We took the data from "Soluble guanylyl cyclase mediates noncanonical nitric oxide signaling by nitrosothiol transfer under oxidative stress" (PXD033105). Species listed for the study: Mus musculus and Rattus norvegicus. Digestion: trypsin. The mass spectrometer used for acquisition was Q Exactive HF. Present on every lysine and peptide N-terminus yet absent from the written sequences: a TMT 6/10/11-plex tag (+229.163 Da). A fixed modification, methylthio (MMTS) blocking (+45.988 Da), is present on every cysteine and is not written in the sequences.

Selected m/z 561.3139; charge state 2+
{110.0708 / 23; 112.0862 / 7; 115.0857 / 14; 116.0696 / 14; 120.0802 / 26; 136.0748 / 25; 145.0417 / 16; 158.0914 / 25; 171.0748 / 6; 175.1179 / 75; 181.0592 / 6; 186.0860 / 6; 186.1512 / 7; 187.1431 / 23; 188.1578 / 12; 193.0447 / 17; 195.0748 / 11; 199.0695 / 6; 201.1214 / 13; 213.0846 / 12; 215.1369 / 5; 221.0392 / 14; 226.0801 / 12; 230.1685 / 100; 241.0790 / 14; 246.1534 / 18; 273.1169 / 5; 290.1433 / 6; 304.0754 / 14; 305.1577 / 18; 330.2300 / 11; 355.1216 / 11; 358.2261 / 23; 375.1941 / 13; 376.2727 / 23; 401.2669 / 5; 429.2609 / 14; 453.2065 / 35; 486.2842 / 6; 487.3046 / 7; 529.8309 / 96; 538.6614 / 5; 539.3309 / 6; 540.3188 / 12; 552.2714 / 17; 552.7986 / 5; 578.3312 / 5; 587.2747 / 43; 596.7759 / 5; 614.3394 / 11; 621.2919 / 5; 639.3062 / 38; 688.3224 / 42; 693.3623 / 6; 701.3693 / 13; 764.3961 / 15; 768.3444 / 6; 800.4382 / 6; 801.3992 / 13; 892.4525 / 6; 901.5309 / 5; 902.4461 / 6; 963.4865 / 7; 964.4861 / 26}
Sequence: QAGQSVFR (very strong, 99%)
Modifications: only the fixed ones
Chemical formula: C46[13C]4H81N14[15N]O14
Precursor mass error: -5.3 ppm
Bond coverage: 7 of 7
Precursor neutral mass: 1120.613 Da
Stretches of unproven order: none
Identified fragments: 230.1685 [tag ion], 175.1179 [y1+], 120.0802 [imm. F], 158.0914 [y1-NH3+], 358.2261 [b1+], 305.1577 [y2-NH3+], 764.3961 [y7+], 429.2609 [b2+], 701.3693 [b5+], 614.3394 [b4+], 330.2300 [a1+], 112.0862 [imm. R-NH3], 693.3623 [y6+], 486.2842 [b3+], 800.4382 [b6+], 273.1169 [GQS internal], 552.7986 [parent-NH3++], 401.2669 [a2+]